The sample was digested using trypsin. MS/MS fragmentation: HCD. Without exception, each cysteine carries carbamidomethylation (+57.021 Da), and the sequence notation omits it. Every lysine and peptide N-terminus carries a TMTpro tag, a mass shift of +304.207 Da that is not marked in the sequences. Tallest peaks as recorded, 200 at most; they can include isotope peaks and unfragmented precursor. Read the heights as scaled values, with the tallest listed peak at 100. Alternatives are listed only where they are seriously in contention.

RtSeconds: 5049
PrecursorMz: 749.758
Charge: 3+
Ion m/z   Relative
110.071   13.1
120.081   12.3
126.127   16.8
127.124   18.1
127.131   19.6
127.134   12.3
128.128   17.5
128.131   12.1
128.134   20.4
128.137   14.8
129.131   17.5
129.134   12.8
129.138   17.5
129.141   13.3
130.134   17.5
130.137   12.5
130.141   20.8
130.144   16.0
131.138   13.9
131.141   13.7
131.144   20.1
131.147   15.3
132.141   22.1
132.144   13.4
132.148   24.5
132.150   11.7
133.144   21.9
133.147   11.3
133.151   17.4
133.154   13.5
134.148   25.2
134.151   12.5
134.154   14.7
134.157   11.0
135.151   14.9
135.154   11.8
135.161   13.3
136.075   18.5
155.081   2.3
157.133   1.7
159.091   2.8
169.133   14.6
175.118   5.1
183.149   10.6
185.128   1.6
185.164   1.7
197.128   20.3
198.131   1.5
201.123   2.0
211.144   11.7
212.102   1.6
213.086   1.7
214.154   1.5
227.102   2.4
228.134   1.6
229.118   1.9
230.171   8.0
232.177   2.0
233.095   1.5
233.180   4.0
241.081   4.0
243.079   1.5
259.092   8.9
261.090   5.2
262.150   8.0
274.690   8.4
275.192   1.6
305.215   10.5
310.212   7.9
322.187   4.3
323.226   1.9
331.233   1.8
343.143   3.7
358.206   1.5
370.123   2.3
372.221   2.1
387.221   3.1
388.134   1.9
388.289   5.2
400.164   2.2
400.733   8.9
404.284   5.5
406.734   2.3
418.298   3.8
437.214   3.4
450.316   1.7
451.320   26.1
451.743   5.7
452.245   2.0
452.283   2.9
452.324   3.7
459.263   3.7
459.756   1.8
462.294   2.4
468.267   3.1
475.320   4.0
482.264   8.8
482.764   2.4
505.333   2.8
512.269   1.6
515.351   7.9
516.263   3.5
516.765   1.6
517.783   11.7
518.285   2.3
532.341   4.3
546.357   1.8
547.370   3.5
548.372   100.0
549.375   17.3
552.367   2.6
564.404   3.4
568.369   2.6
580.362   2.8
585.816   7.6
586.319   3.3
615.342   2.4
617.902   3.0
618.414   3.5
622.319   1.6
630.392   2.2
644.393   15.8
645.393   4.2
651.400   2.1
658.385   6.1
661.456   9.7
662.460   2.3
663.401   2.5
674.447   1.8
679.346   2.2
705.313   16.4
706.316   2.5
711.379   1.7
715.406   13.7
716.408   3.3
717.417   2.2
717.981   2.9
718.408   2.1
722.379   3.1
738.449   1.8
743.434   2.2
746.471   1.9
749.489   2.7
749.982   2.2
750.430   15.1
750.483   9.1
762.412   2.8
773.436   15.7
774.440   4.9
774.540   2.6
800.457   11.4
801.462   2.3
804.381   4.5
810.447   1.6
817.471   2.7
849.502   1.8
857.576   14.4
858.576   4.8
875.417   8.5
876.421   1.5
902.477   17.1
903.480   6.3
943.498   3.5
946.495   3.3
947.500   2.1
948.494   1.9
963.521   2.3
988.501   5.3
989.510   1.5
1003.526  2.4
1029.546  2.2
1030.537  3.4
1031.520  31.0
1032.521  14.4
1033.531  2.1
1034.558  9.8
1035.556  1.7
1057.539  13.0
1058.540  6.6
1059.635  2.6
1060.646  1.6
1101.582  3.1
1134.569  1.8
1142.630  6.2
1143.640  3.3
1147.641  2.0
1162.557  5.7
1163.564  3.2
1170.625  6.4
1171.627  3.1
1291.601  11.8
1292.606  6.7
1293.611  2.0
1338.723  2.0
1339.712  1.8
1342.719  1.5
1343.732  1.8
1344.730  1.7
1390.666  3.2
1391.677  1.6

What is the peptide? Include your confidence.
PLEEEEMEVPVLPK
Reliability: 90%

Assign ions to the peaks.
mz,ion
126.127,reporter
127.124,reporter
127.131,reporter
127.134,reporter
128.128,reporter
128.131,reporter
128.134,reporter
128.137,reporter
129.131,reporter
129.134,reporter
129.138,reporter
129.141,reporter
130.134,reporter
130.137,reporter
130.141,reporter
130.144,reporter
131.138,reporter
131.141,reporter
131.144,reporter
131.147,reporter
132.141,reporter
132.144,reporter
132.148,reporter
132.150,reporter
133.144,reporter
133.147,reporter
133.151,reporter
133.154,reporter
134.148,reporter
134.151,reporter
134.154,reporter
134.157,reporter
135.151,reporter
135.154,reporter
135.161,reporter
274.690,y2(2+)
275.192,y2(2+) M+1
305.215,cleaved tag
310.212,int PVL
331.233,y3(2+)
370.123,int EEE-H2O
388.134,int EEE
451.320,y1
515.351,b2
548.372,y2
549.375,y2 M+1
644.393,b3
645.393,b3 M+1
661.456,y3
662.460,y3 M+1
773.436,b4
774.440,b4 M+1
857.576,y5
858.576,y5 M+1
902.477,b5
903.480,b5 M+1
1003.526,a6
1031.520,b6
1032.521,b6 M+1
1033.531,b6 M+2
1134.569,a7
1162.557,b7
1163.564,b7 M+1
1291.601,b8
1292.606,b8 M+1
1293.611,b8 M+2
1390.666,b9
1391.677,b9 M+1

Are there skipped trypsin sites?
None.

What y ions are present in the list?
y1, y2, y3 and y5.

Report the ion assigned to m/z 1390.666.
m/z 1390.666 is assigned as b9, that is, the first 9 residues (PLEEEEMEV), charge 1+.